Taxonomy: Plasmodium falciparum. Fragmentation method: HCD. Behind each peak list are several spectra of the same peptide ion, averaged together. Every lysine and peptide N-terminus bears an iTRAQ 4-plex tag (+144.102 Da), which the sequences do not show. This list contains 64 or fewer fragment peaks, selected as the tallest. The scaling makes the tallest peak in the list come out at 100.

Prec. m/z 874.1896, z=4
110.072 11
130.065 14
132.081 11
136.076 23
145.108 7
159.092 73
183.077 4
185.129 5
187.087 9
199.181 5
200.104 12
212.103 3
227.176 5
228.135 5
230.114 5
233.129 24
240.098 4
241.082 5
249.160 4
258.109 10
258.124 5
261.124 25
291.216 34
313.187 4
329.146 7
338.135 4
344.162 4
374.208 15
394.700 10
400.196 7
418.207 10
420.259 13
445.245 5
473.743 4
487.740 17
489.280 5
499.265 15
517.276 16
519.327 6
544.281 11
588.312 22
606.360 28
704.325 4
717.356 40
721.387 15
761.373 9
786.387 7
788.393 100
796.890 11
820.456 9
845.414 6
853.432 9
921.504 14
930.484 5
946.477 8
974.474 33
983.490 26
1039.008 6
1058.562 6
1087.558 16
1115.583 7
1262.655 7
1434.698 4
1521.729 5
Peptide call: DASVAEAWLIAQEPYLASGDFGHTVDSVEK, 99%
Elemental formula: C151[13C]6H237N37[15N]2O51
Bond coverage: 22 of 29
Peaks accounted for: 110.072 H immonium | 136.076 Y immonium | 145.108 whole tag | 159.092 W immonium | 185.129 int(IA) | 199.181 int(LI-CO) | 200.104 int(AQ) | 227.176 int(LI) | 230.114 int(QE-CO) | 233.129 int(PY-CO) | 240.098 int(QE-H2O) | 258.109 int(QE) | 258.124 int(AW) | 261.124 int(PY) | 291.216 y1 | 313.187 int(IAQ) | 329.146 int(AQE) | 374.208 int(PYL) | 400.196 b3-H2O | 418.207 b3 | 420.259 y2 | 445.245 int(PYLA) | 489.280 a4 | 499.265 b4-H2O | 517.276 b4 | 519.327 y3 | 588.312 b5 | 606.360 y4 | 717.356 b6 | 721.387 y5 | 761.373 y13++ | 788.393 b7 | 796.890 y14++ | 820.456 y6 | 853.432 y15++ | 921.504 y7 | 946.477 a8 | 974.474 b8 | 983.490 y17++ | 1039.008 y18-H2O++ | 1058.562 y8 | 1087.558 b9 | 1115.583 y9 | 1262.655 y10 | 1434.698 y12 | 1521.729 y13